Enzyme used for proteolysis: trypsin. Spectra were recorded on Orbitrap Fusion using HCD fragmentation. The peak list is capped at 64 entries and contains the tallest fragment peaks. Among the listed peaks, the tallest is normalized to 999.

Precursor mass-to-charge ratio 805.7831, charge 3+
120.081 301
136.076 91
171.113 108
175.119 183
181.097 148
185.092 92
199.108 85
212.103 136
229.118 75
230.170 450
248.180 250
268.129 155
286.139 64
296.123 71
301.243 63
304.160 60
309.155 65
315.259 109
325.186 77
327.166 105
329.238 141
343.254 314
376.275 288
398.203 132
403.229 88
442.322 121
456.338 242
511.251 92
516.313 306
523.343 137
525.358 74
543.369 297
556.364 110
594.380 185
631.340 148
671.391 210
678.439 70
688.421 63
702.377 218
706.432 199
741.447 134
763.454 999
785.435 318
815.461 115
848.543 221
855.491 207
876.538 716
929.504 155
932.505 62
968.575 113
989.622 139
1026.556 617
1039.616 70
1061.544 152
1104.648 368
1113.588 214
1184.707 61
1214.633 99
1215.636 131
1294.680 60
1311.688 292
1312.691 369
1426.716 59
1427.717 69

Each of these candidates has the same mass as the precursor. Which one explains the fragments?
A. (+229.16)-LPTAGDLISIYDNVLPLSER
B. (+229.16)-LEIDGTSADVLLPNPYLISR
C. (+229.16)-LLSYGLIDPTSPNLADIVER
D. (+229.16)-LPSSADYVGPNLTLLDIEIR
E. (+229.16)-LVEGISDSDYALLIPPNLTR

C fits best.

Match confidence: secure, 99%
Assigned peaks: 763.454 [b5], 876.538 [b6], 1026.556 [y9], 230.170 [whole tag], 1312.691 [y12 iso1], 1104.648 [b8], 343.254 [b1], 516.313 [y4], 543.369 [b3], 1311.688 [y12], 456.338 [b2], 848.543 [a6], 702.377 [y6], 1113.588 [y10], 706.432 [b4], 175.119 [y1], 929.504 [y8], 268.129 [int(PTS-H2O)], 631.340 [y5], 181.097 [int(PT-H2O)], 989.622 [b7], 212.103 [int(PN)], 1215.636 [y11 iso1], 815.461 [y7], 315.259 [a1], 171.113 [int(GL)], 1214.633 [y11], 185.092 [int(SP)], 511.251 [int(PNLAD)], 136.076 [immonium Y], 403.229 [y3], 199.108 [int(PT)], 325.186 [int(PNL)], 229.118 [int(ID)], 525.358 [b3-H2O], 678.439 [a4], 1427.717 [y13 iso1], 286.139 [int(PTS)], 688.421 [b4-H2O], 304.160 [y2], 1426.716 [y13]